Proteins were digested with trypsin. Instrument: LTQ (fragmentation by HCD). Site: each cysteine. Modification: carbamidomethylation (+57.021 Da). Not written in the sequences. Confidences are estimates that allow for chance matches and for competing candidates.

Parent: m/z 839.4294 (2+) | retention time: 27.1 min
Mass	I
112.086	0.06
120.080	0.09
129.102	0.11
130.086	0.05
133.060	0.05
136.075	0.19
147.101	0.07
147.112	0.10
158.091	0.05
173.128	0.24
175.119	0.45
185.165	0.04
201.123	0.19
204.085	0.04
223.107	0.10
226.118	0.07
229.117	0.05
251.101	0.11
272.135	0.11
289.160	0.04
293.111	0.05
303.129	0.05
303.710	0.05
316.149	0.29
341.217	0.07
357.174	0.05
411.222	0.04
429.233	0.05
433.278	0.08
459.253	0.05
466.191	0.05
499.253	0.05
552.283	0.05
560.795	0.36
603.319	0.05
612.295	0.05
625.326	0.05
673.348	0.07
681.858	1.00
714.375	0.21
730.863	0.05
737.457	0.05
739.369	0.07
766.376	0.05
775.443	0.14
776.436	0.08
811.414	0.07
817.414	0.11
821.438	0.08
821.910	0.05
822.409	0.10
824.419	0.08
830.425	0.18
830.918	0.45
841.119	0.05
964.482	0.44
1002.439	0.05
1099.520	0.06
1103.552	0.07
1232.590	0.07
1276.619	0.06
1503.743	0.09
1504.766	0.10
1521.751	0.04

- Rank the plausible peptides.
  1. SLDIERPTYSNLNR - confident

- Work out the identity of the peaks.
  112.086 immonium R-NH3
136.075 immonium Y
158.091 y1-NH3
173.128 a2
175.119 y1
201.123 b2
223.107 internal YS-CO
229.117 internal LD
251.101 internal YS
272.135 y2-NH3
289.160 y2
316.149 b3
411.222 b4-H2O
429.233 b4
466.191 internal TYSN
552.283 y9-NH3^2
560.795 y9^2
603.319 y5
673.348 y11-NH3^2
681.858 y11^2
714.375 b6
730.863 y12-NH3^2
739.369 y12^2
766.376 y6
830.425 parent-H2O^2
830.918 parent-NH3^2
964.482 y8
1103.552 y9-NH3
1232.590 y10-NH3
1276.619 b11
1503.743 b13

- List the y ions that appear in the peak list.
  y1, y2, y5, y6, y8, y9, y11 and y12.

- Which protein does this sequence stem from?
  Tubulin alpha-1 chain (TUBA1, P11139), residues 216 to 229; number of other genes with the same peptide: 1.

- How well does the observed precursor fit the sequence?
  The calculated value is m/z 839.4314, and the resulting error is -2.4 ppm.